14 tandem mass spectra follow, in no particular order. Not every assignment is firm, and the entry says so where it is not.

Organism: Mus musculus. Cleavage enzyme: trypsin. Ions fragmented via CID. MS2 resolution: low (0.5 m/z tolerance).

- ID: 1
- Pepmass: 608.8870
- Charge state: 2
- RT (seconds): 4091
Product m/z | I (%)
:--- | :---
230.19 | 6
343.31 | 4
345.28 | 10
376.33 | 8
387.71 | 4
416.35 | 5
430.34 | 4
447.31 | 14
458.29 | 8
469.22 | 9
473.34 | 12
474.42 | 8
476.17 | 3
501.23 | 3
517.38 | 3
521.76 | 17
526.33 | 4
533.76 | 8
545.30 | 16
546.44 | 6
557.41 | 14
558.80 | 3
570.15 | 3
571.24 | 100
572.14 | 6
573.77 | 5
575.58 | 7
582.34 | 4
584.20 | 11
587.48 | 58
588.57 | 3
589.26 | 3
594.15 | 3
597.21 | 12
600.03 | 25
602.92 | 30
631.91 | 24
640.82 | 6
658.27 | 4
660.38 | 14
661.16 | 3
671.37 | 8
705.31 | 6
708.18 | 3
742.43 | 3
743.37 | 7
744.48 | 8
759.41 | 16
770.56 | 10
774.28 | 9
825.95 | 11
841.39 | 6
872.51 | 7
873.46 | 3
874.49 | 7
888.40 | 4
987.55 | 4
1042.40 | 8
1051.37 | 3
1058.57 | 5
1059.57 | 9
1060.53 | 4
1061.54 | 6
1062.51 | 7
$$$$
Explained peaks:
y1	376.33
y2	447.31
y4	660.38
y5	759.41
y6	872.51
b1	345.28
b2	458.29
b3	557.41
b4	671.37
b5	770.56
b6	841.39
precursor-H2O^2+	600.03
y6 iso1	873.46
Candidate: [+229.1629]-DLVNVAK[+229.1629] (probable, 90%)

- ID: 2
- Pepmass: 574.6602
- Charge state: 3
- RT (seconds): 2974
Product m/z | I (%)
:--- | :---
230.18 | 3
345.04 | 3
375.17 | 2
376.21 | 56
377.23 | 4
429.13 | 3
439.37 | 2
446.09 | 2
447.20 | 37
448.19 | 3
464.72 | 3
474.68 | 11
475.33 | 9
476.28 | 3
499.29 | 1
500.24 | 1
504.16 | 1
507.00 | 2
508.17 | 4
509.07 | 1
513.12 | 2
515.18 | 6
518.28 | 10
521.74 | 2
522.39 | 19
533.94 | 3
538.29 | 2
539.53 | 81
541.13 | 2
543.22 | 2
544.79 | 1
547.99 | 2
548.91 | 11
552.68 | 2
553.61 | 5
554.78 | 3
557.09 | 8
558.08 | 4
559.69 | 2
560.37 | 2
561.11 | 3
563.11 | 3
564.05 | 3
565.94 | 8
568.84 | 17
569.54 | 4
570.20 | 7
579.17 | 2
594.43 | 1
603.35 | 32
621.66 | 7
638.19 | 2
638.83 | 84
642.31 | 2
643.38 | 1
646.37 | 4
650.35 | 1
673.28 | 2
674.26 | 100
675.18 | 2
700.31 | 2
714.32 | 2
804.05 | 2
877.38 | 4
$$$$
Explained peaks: no ion series assigned
Candidate: no confident match

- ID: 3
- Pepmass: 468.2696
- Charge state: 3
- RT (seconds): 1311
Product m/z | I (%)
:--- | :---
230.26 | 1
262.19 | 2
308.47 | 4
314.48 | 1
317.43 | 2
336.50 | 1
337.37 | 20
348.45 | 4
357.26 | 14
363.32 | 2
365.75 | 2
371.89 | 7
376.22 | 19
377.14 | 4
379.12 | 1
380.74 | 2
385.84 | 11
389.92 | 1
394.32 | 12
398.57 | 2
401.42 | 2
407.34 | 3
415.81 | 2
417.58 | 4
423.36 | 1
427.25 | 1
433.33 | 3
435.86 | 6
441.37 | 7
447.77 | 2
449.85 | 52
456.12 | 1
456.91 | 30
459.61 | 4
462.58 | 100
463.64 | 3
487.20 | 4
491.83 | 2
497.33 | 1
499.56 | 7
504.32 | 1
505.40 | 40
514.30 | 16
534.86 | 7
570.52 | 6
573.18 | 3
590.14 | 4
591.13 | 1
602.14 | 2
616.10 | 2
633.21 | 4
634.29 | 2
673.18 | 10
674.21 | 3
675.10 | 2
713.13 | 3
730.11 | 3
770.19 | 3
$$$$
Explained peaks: no ion series assigned
Candidate: no confident match

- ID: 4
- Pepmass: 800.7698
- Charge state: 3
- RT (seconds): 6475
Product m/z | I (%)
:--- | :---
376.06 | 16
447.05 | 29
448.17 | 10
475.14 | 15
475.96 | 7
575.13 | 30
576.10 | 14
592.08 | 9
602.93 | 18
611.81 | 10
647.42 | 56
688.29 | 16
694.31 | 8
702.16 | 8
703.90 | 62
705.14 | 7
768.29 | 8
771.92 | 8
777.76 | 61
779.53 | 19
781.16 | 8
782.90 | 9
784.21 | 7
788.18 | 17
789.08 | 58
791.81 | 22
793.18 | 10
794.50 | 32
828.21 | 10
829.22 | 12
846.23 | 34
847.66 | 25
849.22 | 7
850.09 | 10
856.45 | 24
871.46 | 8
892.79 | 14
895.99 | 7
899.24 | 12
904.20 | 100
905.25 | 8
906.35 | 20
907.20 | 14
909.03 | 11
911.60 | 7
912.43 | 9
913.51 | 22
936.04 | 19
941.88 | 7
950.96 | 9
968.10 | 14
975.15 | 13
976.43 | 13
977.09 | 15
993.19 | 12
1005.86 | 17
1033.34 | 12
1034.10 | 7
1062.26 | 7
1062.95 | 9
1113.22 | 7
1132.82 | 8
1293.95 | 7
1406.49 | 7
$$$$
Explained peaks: no ion series assigned
Candidate: not identified

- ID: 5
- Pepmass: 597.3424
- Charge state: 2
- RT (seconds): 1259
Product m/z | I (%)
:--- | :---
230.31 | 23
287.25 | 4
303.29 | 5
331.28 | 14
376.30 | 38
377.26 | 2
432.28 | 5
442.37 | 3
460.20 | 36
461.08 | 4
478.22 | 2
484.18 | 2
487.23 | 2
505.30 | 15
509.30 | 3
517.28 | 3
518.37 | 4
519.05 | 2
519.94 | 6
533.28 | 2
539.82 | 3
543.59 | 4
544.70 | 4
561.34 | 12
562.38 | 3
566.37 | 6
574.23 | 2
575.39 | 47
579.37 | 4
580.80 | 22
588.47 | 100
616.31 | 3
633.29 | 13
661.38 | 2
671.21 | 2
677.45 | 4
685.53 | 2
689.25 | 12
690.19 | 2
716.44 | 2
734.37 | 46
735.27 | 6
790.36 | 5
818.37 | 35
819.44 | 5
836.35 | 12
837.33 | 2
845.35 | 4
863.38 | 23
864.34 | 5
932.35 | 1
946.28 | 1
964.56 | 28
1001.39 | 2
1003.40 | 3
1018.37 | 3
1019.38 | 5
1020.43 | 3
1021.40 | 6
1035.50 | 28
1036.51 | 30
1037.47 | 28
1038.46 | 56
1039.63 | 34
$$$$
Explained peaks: no ion series assigned
Candidate: none found

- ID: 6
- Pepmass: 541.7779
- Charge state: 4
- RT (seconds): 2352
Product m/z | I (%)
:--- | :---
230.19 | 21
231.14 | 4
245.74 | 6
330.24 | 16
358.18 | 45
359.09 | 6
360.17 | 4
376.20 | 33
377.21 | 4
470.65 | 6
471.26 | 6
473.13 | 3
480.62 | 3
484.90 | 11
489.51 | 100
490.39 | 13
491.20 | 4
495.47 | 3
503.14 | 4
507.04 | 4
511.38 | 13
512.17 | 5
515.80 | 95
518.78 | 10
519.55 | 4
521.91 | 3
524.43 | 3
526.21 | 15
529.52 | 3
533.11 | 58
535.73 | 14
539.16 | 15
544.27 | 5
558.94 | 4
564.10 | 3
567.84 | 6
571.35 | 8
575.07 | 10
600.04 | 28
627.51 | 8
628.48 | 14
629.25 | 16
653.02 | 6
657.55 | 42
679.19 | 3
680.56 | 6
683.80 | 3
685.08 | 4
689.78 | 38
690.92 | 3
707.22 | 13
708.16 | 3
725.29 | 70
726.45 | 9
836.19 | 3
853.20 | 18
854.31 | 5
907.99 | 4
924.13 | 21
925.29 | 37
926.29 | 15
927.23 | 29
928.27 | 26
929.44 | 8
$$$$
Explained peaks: no ion series assigned
Candidate: no confident match

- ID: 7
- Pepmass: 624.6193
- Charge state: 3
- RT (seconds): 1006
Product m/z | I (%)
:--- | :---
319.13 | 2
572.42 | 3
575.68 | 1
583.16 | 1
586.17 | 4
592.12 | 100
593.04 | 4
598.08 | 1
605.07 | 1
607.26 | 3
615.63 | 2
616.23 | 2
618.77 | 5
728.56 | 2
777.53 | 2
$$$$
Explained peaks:
b13^2+	777.53
precursor-H2O^3+	618.77
Candidate: [+229.1629]-SGSREQAGT[+79.9663]PASDGSR (unlikely, 20%); else [+229.1629]-SGSREQAGTPAS[+79.9663]DGSR (unlikely, 15%)
The peaks do not settle the modification site.

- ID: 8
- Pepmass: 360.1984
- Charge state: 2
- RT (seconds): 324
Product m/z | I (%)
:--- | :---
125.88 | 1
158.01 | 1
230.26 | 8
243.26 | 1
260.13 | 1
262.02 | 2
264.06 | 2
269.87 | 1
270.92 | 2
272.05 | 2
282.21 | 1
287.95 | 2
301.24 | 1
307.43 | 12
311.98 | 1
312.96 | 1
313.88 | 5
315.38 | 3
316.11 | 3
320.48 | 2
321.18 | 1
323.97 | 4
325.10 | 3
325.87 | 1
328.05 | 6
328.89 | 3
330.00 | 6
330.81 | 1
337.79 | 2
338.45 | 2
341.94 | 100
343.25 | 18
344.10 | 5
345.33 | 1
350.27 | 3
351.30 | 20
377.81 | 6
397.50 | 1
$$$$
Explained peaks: no ion series assigned
Candidate: none found

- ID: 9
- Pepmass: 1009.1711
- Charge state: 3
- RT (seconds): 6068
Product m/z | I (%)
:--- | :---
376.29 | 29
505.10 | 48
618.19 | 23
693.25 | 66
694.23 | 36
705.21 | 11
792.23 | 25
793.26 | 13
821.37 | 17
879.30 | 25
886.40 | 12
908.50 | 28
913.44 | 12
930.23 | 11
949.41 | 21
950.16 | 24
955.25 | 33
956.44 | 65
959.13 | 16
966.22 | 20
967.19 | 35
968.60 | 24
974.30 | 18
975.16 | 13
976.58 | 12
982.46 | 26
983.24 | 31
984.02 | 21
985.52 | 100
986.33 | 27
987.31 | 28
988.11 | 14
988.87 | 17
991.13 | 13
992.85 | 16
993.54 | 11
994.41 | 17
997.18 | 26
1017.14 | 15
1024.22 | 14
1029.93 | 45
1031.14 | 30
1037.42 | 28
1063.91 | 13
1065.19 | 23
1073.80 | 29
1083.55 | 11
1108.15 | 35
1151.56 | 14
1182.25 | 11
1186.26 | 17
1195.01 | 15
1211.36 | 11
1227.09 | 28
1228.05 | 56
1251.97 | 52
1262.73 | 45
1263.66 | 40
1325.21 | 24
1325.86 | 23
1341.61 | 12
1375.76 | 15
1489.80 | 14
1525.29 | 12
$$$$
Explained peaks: no ion series assigned
Candidate: none found

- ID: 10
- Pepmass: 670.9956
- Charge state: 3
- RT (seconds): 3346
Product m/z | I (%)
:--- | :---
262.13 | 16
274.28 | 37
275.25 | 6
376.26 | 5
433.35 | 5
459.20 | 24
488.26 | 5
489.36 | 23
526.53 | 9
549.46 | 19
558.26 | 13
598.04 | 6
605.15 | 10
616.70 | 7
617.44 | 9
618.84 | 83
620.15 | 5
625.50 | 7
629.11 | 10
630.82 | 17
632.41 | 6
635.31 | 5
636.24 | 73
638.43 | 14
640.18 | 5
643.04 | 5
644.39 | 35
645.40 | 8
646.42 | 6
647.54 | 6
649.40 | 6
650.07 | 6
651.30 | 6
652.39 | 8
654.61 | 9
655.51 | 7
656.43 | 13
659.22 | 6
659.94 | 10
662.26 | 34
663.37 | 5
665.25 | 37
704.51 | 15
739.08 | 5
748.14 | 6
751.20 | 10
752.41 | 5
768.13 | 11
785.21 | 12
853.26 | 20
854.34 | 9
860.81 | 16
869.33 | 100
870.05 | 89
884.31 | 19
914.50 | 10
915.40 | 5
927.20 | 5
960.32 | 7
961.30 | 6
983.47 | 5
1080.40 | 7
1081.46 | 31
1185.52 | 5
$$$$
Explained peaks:
y2	274.28
y6	751.20
y6^2+	376.26
y7	914.50
y8^2+	526.53
b7	960.32
b8^2+	549.46
b9^2+	630.82
b10^2+	704.51
b11^2+	748.14
b13^2+	869.33
b13-H2O^2+ or b13-NH3^2+	860.81
precursor-H2O^3+	665.25
y7 iso1	915.40
Candidate: [+229.1629]-EVTGQTDHYFSQDVR (possible, 50%)

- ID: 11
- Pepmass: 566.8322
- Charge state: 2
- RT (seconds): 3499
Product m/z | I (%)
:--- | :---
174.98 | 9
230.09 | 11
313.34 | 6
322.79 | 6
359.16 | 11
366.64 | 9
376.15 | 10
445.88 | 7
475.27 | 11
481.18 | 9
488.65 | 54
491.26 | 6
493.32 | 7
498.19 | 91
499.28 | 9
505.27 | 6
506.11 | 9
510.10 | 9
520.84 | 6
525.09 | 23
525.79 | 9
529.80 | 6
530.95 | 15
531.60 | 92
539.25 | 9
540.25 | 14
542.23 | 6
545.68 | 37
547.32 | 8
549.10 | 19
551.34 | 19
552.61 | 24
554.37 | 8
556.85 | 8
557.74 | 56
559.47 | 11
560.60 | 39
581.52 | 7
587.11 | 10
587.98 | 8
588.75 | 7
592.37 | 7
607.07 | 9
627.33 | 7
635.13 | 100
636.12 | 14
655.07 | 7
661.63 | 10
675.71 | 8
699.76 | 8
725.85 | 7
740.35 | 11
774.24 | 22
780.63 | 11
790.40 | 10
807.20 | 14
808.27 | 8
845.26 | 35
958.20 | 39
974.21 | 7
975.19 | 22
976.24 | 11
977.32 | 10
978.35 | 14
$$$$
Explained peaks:
y1	174.98
y4	498.19
y5	627.33
y6	774.24
b1	359.16
b2	506.11
b3	635.13
b5	845.26
y4-NH3	481.18
a3	607.07
precursor-H2O^2+	557.74
y4 iso1	499.28
b3 iso1	636.12
Candidate: [+229.1629]-EFEPLLR (possible, 50%)

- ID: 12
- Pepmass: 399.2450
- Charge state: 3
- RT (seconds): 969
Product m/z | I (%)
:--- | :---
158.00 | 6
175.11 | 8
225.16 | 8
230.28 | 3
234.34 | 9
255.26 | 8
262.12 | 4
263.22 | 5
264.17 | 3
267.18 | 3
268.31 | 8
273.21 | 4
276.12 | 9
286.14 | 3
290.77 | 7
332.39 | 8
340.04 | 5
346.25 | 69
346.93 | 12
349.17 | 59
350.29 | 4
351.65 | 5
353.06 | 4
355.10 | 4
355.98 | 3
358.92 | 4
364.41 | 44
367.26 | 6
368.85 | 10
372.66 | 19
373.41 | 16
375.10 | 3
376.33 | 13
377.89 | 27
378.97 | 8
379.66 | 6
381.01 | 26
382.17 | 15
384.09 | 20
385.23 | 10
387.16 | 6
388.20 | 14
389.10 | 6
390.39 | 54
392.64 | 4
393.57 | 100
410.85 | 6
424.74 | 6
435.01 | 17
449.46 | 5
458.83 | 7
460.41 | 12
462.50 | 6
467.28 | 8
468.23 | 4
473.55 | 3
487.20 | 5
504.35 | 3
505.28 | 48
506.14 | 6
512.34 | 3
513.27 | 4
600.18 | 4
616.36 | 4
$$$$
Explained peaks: no ion series assigned
Candidate: no peptide assigned

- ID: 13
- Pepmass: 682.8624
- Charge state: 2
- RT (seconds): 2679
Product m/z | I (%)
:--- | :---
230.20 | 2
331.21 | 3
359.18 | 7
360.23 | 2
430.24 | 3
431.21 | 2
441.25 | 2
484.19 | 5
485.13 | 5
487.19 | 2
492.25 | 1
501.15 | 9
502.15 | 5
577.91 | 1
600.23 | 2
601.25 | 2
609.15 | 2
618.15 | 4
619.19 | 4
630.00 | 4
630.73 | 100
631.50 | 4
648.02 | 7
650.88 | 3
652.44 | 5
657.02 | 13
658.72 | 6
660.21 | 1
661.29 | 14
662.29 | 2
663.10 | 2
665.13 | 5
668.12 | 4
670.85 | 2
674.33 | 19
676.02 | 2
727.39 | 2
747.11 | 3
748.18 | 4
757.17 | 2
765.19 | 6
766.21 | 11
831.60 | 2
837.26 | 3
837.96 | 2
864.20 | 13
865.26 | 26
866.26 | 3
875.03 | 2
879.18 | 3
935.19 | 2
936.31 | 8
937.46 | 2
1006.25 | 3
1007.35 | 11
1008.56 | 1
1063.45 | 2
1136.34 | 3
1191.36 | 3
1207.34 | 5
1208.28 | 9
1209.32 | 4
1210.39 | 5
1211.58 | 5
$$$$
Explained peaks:
y4	501.15
y9	1006.25
b1	359.18
b2	430.24
b3	487.19
b4	618.15
b5	765.19
b6	864.20
y4-NH3	484.19
a1	331.21
b1 iso1	360.23
Candidate: [+229.1629]-EAGMFVPTQR (likely, 70%)

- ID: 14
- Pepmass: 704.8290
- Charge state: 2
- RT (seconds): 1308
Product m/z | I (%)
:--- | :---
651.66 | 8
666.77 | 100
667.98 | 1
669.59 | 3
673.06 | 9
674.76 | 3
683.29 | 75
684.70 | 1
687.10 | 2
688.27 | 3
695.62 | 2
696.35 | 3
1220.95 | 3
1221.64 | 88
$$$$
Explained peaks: no ion series assigned
Candidate: none found